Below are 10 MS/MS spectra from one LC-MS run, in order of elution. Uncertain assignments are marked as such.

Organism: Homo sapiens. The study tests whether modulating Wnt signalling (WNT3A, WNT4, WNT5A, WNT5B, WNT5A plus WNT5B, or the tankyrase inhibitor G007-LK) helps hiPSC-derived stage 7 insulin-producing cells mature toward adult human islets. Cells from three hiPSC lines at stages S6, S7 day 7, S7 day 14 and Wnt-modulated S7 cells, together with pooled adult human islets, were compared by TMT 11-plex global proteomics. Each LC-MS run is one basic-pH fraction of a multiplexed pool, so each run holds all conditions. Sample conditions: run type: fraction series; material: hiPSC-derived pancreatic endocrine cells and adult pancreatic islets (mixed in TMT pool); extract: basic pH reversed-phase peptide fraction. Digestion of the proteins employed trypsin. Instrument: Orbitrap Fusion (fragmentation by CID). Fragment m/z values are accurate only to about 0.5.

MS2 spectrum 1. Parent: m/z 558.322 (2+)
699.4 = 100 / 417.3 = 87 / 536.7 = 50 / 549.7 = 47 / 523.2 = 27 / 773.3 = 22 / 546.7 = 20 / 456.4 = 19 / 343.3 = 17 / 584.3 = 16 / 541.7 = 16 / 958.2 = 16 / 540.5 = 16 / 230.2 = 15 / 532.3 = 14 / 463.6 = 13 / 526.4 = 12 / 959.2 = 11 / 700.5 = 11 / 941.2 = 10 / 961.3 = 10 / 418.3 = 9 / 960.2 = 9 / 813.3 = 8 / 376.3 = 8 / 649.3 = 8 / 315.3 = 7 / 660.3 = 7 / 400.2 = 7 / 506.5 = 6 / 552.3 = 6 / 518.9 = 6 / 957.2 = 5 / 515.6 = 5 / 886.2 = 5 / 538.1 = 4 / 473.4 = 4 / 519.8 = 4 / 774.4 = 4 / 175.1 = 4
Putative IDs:
- (+229.16)-LLQDNQR (confident)
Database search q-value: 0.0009
Source protein: E3 ubiquitin-protein ligase LRSAM1 (LRSAM1, Q6UWE0)
Species: Homo sapiens
Residues whose order the peaks leave open: none
Peak identities: 175.1 = y1, 417.3 = y3, 532.3 = y4, 660.3 = y5, 773.3 = y6, 343.3 = b1, 456.4 = b2, 584.3 = b3, 699.4 = b4, 813.3 = b5, 400.2 = y3-NH3, 315.3 = a1, 549.7 = parent-H2O 2+, 418.3 = y3 M+1, 700.5 = b4 M+1, 774.4 = y6 M+1

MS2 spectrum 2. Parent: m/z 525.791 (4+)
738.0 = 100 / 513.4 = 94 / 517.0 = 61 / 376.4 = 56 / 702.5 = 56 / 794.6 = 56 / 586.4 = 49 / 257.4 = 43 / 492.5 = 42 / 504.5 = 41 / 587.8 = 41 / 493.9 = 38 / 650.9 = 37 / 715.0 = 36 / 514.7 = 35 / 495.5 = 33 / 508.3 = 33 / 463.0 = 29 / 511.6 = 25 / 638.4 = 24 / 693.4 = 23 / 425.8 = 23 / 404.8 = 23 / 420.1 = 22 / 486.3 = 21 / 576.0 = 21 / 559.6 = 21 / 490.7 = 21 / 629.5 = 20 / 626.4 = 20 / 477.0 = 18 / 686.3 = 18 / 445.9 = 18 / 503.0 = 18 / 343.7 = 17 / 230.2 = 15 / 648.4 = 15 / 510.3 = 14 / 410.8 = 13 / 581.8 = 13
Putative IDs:
- (+229.16)-RGC(+57.02)LEGSQGTQALHK(+229.16) (confident)
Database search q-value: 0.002
Source protein: Nuclear receptor 2C2-associated protein (NR2C2AP, Q86WQ0)
Species: Homo sapiens
Residues whose order the peaks leave open: R1-S7
Peak identities: 376.4 = y1, 513.4 = y2, 257.4 = y2 2+, 626.4 = y3, 492.5 = y7 2+, 495.5 = b7 2+, 559.6 = b8 2+, 587.8 = b9 2+, 638.4 = b10 2+, 702.5 = b11 2+, 738.0 = b12 2+, 794.6 = b13 2+, 576.0 = b14 3+, 486.3 = b7-H2O 2+, 629.5 = b10-H2O 2+, 693.4 = y11 2+ or b11-H2O 2+

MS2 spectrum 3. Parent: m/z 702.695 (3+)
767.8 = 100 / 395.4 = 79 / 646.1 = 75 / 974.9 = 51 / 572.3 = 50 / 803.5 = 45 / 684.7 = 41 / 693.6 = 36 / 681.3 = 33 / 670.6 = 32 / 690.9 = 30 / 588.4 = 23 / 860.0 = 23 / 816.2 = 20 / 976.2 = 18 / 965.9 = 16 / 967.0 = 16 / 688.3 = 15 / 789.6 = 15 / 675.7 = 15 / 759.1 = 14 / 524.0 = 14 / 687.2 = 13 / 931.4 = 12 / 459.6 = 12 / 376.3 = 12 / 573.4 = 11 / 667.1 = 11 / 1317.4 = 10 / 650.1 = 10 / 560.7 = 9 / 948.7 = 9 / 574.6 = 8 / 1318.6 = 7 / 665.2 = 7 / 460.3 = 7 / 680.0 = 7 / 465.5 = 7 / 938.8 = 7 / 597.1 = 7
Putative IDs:
- (+229.16)-K(+229.16)SDEQEDEDAIVNR (confident)
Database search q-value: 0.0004
Source protein: Limb region 1 protein homolog (LMBR1, Q8WVP7)
Species: Homo sapiens
Residues whose order the peaks leave open: K1-D3, V12-R14
Peak identities: 572.3 = y5, 687.2 = y6, 816.2 = y7, 931.4 = y8, 1317.4 = y11, 789.6 = b3, 395.4 = b3 2+, 459.6 = b4 2+, 524.0 = b5 2+, 588.4 = b6 2+, 646.1 = b7 2+, 767.8 = b9 2+, 803.5 = b10 2+, 860.0 = b11 2+, 759.1 = b9-H2O 2+, 573.4 = y5 M+1

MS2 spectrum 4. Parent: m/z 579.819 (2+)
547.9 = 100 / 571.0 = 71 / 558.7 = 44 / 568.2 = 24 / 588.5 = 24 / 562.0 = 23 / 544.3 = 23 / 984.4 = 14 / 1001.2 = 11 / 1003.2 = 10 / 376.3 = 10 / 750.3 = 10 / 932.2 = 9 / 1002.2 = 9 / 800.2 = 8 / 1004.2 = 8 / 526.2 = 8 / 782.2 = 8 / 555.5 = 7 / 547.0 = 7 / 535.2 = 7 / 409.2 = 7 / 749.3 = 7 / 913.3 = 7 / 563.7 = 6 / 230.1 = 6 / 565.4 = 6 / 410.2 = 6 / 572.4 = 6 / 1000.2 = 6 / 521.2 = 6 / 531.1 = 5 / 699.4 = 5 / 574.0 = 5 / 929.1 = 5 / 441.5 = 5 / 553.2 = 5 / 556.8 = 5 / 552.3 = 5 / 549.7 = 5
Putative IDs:
- (+229.16)-ETQDLPAR (probable)
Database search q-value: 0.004
Source protein: Ankyrin repeat and LEM domain-containing protein 1 (ANKLE1, Q8NAG6)
Species: Homo sapiens
Residues whose order the peaks leave open: T2-P6
Peak identities: 800.2 = y7, 913.3 = b6, 984.4 = b7, 553.2 = y5-H2O, 782.2 = y7-H2O

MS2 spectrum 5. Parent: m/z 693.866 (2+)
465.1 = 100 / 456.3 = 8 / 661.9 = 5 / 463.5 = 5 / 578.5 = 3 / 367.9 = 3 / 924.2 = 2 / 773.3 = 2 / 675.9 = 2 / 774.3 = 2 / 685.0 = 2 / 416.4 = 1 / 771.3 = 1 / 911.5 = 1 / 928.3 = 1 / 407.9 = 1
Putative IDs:
- (+42.01)-MVADPPRDSK(+229.16) (probable)
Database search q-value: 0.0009
Source protein: Neutral amino acid transporter B(0) (SLC1A5, Q15758)
Species: Homo sapiens
Residues whose order the peaks leave open: M1-D4, P5-R7, S9-K10
Peak identities: 463.5 = y2, 578.5 = y3, 465.1 = y6 2+, 924.2 = b8, 456.3 = y6-H2O 2+ or y6-NH3 2+

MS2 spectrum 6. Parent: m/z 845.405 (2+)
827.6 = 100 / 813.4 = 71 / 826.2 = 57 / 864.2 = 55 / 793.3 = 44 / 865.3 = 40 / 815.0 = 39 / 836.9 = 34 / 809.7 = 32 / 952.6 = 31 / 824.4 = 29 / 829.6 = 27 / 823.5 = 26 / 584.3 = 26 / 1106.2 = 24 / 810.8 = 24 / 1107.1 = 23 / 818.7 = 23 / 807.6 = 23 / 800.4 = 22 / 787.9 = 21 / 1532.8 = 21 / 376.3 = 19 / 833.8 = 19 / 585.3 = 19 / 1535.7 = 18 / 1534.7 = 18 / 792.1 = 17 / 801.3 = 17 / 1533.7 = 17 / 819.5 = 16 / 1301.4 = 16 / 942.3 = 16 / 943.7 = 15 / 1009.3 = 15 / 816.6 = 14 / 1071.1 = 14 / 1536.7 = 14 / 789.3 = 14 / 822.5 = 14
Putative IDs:
- (+229.16)-C(+57.02)TEEDLEFYVR (possible)
Peak identities: 584.3 = y4, 826.2 = y6, 864.2 = b5, 1106.2 = b7

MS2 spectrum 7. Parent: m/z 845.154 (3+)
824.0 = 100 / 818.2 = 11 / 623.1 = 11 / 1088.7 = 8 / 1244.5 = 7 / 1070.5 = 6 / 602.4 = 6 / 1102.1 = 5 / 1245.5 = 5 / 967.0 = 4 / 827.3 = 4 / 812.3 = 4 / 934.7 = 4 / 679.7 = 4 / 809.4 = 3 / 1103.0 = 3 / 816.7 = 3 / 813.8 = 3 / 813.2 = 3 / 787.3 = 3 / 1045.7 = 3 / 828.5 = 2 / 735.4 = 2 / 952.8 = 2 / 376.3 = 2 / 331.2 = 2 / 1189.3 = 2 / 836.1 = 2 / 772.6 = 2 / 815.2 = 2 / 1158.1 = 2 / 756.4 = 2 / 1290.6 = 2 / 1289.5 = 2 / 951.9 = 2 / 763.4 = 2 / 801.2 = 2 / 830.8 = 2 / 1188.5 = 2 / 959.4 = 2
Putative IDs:
- (+229.16)-TPLSQSM(+15.99)SVLPTSK(+229.16)PEK(+229.16) (confident)
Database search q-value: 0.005
Source protein: Rab11 family-interacting protein 1 (RAB11FIP1, Q6WKZ4)
Species: Homo sapiens
Residues whose order the peaks leave open: P2-V9, P11-K14, P15-E16
Peak identities: 376.3 = y1, 602.4 = y3, 623.1 = y7 2+, 679.7 = y8 2+, 1102.1 = y16 2+, 331.2 = b1

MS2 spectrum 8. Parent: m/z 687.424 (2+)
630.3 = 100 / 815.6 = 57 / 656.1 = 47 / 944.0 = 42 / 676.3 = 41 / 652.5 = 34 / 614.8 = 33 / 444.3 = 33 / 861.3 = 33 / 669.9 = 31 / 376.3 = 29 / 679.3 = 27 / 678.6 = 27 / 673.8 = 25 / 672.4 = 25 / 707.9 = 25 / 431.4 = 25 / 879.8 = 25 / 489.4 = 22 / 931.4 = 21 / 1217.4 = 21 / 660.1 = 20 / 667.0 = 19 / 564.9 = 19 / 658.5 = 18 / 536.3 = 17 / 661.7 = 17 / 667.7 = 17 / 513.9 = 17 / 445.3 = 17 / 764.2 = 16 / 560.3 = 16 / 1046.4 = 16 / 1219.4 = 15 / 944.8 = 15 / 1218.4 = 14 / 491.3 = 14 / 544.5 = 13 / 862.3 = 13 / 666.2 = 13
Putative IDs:
- (+229.16)-VDIQEALK(+229.16) (probable)
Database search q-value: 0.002
Source protein: SWI/SNF-related matrix-associated actin-dependent regulator of chromatin subfamily D member 3 (SMARCD3, Q6STE5)
Species: Homo sapiens
Residues whose order the peaks leave open: V1-D2, I3-E5
Peak identities: 376.3 = y1, 489.4 = y2, 560.3 = y3, 444.3 = b2, 672.4 = y4-NH3, 678.6 = parent-H2O 2+

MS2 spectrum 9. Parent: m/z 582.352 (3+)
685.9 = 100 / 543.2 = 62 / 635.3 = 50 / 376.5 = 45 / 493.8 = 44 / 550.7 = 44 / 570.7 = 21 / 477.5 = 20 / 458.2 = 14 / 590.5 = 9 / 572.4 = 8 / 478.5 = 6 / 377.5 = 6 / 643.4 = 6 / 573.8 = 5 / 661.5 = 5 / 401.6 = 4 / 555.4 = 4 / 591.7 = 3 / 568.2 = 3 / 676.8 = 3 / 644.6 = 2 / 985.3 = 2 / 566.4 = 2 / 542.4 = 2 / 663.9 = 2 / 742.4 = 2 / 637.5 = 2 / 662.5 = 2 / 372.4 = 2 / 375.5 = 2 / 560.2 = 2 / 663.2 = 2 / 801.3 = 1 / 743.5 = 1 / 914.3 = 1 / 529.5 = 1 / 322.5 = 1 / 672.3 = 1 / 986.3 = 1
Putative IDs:
- (+229.16)-QQPM(+15.99)ALAVALTK(+229.16) (confident)
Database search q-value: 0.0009
Source protein: Lysosomal alpha-glucosidase (GAA, P10253)
Species: Homo sapiens
Residues whose order the peaks leave open: Q1-A7
Peak identities: 376.5 = y1, 477.5 = y2, 590.5 = y3, 661.5 = y4, 493.8 = b7 2+, 543.2 = b8 2+, 635.3 = b10 2+, 572.4 = y3-H2O, 643.4 = y4-H2O, 566.4 = b3-NH3, 555.4 = a3, 458.2 = b6 2+ or a2, 377.5 = y1 M+1, 478.5 = y2 M+1, 591.7 = y3 M+1, 662.5 = y4 M+1

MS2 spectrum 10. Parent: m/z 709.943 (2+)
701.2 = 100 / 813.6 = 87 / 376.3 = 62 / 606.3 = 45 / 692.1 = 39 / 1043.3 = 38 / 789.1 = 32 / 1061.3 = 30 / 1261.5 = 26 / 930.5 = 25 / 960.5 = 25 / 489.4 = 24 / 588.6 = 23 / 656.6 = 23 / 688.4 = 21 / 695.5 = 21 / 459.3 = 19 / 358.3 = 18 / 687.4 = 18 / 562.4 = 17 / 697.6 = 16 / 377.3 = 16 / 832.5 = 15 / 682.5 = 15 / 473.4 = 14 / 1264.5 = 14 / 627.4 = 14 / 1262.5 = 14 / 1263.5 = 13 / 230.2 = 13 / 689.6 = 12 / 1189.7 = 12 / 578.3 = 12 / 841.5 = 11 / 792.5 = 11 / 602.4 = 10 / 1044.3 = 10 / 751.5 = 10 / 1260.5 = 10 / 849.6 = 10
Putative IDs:
- (+229.16)-QTFPNILK(+229.16) (confident)
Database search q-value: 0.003
Source protein: Pleckstrin homology domain-containing family M member 3 (PLEKHM3, Q6ZWE6)
Species: Homo sapiens
Residues whose order the peaks leave open: Q1-T2, P4-N5
Peak identities: 376.3 = y1, 489.4 = y2, 602.4 = y3, 813.6 = y5, 960.5 = y6, 459.3 = b2, 606.3 = b3, 930.5 = b6, 578.3 = a3, 358.3 = b1 or y1-H2O, 701.2 = parent-H2O 2+, 377.3 = y1 M+1